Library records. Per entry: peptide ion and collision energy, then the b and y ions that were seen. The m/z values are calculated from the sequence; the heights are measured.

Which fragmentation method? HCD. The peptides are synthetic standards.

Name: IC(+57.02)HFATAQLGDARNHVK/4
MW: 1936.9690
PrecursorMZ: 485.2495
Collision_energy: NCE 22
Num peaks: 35
147.113 9 y1
246.181 3 y2
274.122 2 b2
279.628 2 b4 2+
315.147 14 b5 2+
337.189 2 y9 3+
362.714 78 y6 2+
365.671 12 b6 2+
379.876 6 y10 3+
401.189 9 b7 2+
403.555 8 y11 3+
411.181 11 b3
437.237 16 y12 3+
448.738 60 y8 2+
465.219 28 b8 2+
481.238 62 b13 3+
505.281 100 y9 2+
521.761 4 b9 2+
550.271 2 b10 2+
555.625 7 y15 3+
558.249 6 b4
564.939 3 b15 3+
569.310 98 y10 2+
597.962 30 b16 3+
604.828 56 y11 2+
607.785 11 b11 2+
608.969 76 y16 3+
629.286 19 b5
655.352 58 y12 2+
690.871 4 y13 2+
730.334 13 b6
764.405 2 y14 2+
801.371 7 b7
846.905 2 b15 2+
929.430 13 b8

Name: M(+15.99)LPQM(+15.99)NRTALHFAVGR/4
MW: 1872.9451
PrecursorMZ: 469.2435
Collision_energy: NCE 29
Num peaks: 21
175.119 3 y1
232.140 1 y2
261.127 6 b2
275.161 1 y5 2+
331.209 4 y3
343.690 8 y6 2+
402.246 13 y4
442.553 1 b11 3+
463.579 3 y12 3+
486.275 1 y9 2+
506.265 5 y13 3+
538.616 100 y14 3+
549.314 19 y5
564.325 1 y10 2+
576.310 4 y15 3+
594.797 2 b10 2+
621.347 2 y11 2+
686.373 4 y6
694.864 5 y12 2+
758.894 4 y13 2+
807.420 1 y14 2+

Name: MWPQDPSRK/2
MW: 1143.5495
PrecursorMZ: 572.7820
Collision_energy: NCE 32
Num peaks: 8
147.113 100 y1
318.127 17 b2
414.222 84 y7 2+
487.299 57 y4
507.262 17 y8 2+
602.326 17 y5
730.384 17 y6
827.437 92 y7

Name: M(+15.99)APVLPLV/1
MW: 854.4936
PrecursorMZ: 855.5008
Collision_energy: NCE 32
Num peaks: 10
219.080 31 b2
231.170 4 y2
316.133 10 b3
328.223 70 y3
415.201 100 b4
441.307 23 y4
528.285 73 b5
625.338 3 b6
637.428 15 y6
738.422 4 b7